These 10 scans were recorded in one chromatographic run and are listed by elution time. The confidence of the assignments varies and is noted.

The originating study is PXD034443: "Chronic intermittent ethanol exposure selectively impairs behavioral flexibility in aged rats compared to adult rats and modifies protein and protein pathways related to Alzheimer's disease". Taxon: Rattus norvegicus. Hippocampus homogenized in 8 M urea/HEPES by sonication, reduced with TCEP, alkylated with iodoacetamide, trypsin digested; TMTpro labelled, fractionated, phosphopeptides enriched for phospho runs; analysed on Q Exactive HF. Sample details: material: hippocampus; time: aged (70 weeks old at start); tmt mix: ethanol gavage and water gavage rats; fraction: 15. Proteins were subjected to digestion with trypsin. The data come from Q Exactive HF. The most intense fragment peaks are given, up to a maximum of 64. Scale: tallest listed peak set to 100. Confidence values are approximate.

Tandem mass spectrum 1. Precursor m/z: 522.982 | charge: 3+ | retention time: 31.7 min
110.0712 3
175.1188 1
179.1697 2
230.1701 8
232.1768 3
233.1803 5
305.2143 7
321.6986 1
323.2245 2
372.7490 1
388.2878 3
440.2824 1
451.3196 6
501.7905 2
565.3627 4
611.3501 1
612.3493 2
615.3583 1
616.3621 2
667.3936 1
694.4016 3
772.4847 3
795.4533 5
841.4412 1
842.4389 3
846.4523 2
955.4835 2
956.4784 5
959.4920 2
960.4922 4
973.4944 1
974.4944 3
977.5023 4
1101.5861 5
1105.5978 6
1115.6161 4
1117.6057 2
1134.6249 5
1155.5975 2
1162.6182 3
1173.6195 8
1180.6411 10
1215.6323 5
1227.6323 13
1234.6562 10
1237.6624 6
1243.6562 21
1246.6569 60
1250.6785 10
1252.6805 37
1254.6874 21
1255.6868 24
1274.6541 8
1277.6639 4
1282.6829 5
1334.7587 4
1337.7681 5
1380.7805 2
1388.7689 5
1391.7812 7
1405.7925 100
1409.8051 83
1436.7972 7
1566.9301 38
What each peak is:
451.3196,y1
565.3627,y2
694.4016,y3
501.7905,b5++
1566.9301,p
305.2143,whole tag
Potential peptides:
- [TMTpro]-RQQRENK[TMTpro]: 40%

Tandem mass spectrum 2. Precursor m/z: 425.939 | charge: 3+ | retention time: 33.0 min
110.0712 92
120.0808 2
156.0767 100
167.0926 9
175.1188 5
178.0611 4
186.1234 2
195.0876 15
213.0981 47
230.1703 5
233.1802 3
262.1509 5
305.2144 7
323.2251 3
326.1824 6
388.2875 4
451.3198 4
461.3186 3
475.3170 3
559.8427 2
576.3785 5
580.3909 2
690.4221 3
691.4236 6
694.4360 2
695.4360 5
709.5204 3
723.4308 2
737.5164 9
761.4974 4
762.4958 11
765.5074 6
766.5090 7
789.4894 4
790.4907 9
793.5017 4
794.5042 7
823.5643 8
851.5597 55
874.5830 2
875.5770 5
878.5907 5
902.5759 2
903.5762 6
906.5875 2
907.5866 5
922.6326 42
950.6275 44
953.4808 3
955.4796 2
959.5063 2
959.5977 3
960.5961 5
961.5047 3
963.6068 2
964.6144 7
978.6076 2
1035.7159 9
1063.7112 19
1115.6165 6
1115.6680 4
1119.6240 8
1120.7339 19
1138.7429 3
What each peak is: nothing assigned
Potential peptides: none found

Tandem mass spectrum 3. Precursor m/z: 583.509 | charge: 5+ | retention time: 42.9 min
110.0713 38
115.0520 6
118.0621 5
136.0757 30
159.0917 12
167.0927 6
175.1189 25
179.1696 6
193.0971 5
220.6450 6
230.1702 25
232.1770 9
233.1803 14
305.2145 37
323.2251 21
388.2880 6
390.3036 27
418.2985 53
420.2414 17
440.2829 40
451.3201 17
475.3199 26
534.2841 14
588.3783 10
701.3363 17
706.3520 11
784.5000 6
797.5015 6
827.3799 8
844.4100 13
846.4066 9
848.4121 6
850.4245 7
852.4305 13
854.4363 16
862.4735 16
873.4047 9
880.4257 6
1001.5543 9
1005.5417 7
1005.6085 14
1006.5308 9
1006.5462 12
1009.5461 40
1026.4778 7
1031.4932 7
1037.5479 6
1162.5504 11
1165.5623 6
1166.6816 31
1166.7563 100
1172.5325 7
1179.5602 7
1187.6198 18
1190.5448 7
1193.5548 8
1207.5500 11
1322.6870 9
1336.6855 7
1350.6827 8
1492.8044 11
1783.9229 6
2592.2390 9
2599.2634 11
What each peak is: nothing assigned
Potential peptides: unidentified

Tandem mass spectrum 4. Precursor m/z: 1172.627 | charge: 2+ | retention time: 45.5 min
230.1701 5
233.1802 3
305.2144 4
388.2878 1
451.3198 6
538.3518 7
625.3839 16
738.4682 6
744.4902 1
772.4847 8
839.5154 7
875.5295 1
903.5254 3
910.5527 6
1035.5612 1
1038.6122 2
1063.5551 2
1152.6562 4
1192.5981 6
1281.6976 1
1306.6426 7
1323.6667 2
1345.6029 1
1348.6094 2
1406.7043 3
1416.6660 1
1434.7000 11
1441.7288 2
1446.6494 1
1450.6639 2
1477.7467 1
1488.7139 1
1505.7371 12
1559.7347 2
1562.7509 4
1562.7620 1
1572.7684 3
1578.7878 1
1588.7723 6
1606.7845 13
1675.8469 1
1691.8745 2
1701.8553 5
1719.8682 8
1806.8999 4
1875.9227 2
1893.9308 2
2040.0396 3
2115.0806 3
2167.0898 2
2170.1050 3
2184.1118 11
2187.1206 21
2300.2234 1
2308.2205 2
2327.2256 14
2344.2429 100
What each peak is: nothing assigned
Potential peptides: no confident match

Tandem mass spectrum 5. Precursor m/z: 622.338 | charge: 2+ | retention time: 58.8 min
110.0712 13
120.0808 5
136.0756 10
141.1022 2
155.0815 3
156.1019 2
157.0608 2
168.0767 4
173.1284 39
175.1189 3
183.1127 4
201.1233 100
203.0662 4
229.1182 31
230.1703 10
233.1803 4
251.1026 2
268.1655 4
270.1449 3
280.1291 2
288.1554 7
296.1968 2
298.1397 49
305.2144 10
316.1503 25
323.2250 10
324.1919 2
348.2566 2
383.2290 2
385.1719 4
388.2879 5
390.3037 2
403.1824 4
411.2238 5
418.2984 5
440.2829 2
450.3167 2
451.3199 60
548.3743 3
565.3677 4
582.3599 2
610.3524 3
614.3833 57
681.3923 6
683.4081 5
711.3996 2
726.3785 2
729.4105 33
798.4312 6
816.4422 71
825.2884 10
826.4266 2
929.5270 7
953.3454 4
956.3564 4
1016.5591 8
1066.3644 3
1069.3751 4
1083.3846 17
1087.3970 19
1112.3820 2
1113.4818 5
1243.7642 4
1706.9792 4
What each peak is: nothing assigned
Potential peptides: not identified

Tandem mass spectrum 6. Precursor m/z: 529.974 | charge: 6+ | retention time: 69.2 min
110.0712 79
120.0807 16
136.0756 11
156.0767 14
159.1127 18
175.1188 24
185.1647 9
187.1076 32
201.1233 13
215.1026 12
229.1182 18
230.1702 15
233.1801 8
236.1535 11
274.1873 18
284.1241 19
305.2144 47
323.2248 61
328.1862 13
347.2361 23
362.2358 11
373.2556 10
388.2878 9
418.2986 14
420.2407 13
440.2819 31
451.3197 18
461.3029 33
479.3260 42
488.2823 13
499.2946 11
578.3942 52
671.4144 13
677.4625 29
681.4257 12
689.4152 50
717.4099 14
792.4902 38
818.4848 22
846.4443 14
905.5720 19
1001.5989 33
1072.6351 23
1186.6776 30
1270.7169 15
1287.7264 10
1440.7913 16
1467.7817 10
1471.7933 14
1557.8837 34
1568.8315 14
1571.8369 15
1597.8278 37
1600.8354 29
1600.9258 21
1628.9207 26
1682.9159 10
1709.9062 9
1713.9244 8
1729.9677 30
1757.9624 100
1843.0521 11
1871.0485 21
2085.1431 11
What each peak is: nothing assigned
Potential peptides: no peptide assigned

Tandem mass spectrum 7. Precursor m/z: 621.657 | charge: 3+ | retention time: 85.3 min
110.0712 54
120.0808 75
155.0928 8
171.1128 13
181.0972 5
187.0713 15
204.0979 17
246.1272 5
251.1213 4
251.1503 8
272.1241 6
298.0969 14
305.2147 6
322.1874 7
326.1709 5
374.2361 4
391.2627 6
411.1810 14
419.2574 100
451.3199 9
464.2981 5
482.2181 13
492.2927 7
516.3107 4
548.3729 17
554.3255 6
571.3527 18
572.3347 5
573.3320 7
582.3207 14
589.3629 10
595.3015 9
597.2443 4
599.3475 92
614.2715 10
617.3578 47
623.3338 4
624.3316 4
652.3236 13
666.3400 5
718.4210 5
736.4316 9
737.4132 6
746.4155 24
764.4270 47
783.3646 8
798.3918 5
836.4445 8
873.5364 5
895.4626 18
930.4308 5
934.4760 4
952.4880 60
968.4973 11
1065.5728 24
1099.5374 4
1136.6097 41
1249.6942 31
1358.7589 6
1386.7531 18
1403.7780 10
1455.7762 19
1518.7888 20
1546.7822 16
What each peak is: nothing assigned
Potential peptides: unidentified

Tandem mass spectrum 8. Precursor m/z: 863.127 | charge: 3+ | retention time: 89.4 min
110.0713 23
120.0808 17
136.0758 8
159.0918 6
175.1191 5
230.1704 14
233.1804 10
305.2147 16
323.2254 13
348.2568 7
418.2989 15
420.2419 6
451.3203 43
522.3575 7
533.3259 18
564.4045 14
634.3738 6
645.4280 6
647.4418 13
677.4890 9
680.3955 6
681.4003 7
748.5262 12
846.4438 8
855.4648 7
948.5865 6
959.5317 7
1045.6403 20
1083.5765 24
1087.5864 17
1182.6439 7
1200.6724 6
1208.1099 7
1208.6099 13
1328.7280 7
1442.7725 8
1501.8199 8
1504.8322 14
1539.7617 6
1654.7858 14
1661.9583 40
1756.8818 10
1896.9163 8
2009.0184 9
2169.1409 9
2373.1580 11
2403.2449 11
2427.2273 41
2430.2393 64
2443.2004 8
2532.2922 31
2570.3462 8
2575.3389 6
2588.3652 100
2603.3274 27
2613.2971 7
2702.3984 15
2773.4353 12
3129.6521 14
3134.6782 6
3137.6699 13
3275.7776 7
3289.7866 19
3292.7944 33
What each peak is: nothing assigned
Potential peptides: no peptide assigned

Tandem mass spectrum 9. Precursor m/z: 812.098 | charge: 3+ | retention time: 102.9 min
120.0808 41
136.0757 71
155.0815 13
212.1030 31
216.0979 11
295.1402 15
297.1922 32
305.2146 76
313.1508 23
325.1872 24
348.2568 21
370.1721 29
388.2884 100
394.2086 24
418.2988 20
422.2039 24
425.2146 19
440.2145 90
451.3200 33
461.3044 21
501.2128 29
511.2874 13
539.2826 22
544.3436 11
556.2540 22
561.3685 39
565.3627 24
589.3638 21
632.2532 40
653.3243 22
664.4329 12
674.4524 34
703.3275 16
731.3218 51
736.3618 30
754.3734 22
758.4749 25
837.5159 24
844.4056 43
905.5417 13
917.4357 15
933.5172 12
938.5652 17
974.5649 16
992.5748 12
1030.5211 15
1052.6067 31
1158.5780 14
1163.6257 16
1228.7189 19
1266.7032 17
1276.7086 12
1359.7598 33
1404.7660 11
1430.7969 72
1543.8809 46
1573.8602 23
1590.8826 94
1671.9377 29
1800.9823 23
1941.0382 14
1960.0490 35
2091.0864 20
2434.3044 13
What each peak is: nothing assigned
Potential peptides: no confident match

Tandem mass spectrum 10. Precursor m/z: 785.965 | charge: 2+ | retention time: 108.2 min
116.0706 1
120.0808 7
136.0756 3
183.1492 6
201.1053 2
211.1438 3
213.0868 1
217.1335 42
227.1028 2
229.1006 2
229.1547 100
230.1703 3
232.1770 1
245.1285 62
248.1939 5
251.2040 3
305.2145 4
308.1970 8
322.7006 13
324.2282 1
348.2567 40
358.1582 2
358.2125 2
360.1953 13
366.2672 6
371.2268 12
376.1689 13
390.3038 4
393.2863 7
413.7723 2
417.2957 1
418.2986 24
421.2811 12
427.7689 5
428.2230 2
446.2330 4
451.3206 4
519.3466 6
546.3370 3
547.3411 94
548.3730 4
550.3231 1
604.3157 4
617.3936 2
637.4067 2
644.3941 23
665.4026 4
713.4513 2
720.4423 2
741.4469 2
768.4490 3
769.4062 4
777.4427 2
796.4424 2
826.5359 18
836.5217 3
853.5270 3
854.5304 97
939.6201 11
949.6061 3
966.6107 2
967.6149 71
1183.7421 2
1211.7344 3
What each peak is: nothing assigned
Potential peptides: none found